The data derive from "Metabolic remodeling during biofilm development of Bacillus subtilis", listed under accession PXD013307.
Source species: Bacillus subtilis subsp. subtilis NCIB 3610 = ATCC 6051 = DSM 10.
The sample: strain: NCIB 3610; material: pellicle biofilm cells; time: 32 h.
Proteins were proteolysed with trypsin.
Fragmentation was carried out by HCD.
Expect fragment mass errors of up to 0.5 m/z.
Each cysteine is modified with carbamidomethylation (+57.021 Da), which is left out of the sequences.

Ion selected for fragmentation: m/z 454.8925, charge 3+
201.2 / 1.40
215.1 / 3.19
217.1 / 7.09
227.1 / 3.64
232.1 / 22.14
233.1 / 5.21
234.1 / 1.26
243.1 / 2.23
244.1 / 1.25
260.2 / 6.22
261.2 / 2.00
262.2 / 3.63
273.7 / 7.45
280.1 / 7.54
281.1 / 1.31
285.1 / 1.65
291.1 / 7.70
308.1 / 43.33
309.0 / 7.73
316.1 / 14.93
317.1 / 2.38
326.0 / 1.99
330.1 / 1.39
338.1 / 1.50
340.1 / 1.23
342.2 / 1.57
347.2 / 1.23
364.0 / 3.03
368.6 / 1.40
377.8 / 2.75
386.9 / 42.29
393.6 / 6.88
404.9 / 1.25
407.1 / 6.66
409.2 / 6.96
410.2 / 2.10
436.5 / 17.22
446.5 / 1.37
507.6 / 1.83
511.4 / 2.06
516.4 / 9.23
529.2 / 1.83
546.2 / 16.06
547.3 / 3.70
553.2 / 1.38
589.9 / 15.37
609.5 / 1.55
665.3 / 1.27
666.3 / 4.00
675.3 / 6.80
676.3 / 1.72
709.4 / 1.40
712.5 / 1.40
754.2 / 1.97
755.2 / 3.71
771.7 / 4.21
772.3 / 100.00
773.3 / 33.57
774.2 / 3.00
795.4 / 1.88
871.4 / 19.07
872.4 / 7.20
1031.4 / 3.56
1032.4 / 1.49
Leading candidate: AIFCVPEHFSR
Conf.: near certain
Theoretical neutral mass: 1361.6550 Da
Matched intensity: 57%
Cleavages seen: 7 of 10
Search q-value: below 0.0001
Protein match: O-acetylserine dependent cystathionine beta-synthase (mccA, O05393)
Position in protein: 90-100
Matched peaks: y2 = 262.2; y4 = 546.2; y4++ = 273.7; y5 = 675.3; y6 = 772.3; y6++ = 386.9; y7 = 871.4; y7++ = 436.5; y8 = 1031.4; y8++ = 516.4; y9++ = 589.9; y4 isotope = 547.3; y5 isotope = 676.3; y6 isotope = 773.3; y7 isotope = 872.4; y8 isotope = 1032.4